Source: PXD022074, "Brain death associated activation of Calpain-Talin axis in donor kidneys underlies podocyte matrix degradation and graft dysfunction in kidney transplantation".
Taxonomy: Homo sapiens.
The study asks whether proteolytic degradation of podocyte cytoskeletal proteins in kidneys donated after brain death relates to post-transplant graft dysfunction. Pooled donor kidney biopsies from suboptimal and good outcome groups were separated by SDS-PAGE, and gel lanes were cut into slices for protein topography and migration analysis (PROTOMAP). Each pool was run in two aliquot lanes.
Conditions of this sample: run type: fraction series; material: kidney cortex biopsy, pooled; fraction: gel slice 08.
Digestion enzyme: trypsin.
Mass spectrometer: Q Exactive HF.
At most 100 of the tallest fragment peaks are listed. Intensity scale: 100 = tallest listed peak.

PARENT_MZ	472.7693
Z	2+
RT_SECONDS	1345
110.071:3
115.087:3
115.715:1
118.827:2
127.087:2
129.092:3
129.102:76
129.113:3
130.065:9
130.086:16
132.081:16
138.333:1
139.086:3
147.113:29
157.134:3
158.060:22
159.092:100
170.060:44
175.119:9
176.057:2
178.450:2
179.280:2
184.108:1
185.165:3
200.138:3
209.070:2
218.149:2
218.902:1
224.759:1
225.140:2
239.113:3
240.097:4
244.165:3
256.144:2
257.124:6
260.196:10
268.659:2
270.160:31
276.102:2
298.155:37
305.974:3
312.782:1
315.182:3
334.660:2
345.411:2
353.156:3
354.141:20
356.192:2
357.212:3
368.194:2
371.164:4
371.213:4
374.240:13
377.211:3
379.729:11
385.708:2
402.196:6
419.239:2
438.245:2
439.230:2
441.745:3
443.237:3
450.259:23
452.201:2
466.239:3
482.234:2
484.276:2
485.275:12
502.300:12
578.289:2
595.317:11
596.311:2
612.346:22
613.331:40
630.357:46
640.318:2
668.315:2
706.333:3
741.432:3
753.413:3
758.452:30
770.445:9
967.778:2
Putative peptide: WKQQNLK
Chance of being right: 0.99
Could also be: none in contention
PTMs: none | Elemental formula: C43H69N13O11 | Calculated mass: 943.5240 Da | Share of listed intensity explained: 58% | Cleavages seen: 6 of 6 | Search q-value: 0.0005 | From protein: Villin-1 (VIL1, P09327) | Species: Homo sapiens | Residues the ladder does not order: none
Annotation: 147.113: y1 +K, 260.196: y2 +L, 374.240: y3 +N, 502.300: y4 +Q, 630.357: y5 +Q, 758.452: y6 +K, 379.729: y6^2, 315.182: b2 +WK, 443.237: b3 +Q, 129.102: y1-H2O, 130.086: y1-NH3, 357.212: y3-NH3, 485.275: y4-NH3, 613.331: y5-NH3, 741.432: y6-NH3, 371.213: y6-NH3^2, 298.155: b2-NH3, 668.315: b5-NH3, 334.660: b5-NH3^2, 257.124: internal QQ, 356.192: internal QNL, 371.164: internal QQN, 159.092: immonium W